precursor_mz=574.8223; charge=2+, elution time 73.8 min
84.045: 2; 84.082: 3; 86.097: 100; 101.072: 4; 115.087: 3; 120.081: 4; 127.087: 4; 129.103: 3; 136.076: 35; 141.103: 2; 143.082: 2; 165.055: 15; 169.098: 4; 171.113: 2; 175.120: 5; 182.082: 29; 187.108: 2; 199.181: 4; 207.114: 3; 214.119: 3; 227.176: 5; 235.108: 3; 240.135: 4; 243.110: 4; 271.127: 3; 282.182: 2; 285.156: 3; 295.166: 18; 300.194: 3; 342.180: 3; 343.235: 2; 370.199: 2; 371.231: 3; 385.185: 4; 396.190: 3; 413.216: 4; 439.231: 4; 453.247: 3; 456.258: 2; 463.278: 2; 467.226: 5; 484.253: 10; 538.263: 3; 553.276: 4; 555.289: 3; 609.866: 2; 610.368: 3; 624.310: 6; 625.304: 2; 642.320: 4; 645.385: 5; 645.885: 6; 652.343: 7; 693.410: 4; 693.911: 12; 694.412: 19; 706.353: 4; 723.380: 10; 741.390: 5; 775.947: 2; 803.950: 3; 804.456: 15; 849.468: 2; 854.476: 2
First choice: AAQNVASVILY
How sure: almost certain
Formula: C52H85N13O16
Theoretical neutral mass: 1147.6237 Da
Share of listed intensity explained: 65%
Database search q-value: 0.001
Peptide ends: one end was not made by the enzyme
Order not shown by the fragments: Q3-N4
Annotated peaks:
y1: 182.082
y2: 295.166
b2: 143.082
b4: 385.185
b5: 484.253
b6: 555.289
b7: 642.320
b8: 741.390
b9: 854.476
b5-NH3: 467.226
b6-NH3: 538.263
b7-H2O: 624.310
b8-H2O: 723.380
a2: 115.087
a5: 456.258
int. SV-H2O: 169.098
int. VA: 171.113
int. SV: 187.108
int. IL-CO: 199.181
int. NV: 214.119
int. IL: 227.176
int. QN: 243.110
int. SVI-H2O: 282.182
int. NVA: 285.156
int. SVI: 300.194
int. QNV: 342.180
int. ASVI: 371.231
int. AQNV: 413.216
Q-NH3 immonium: 84.045
L/I immonium: 86.097
Q immonium: 101.072
Y immonium: 136.076

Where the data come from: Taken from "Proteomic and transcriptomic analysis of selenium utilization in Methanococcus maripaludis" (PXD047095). The sample was sourced from Methanococcus maripaludis. Conditions of this sample: strain: JJ (DSM 2067); genome: CP026606; material: cells; medium: McSe medium. The proteins were cleaved with trypsin. The instrument was Q Exactive, and the fragmentation method was HCD.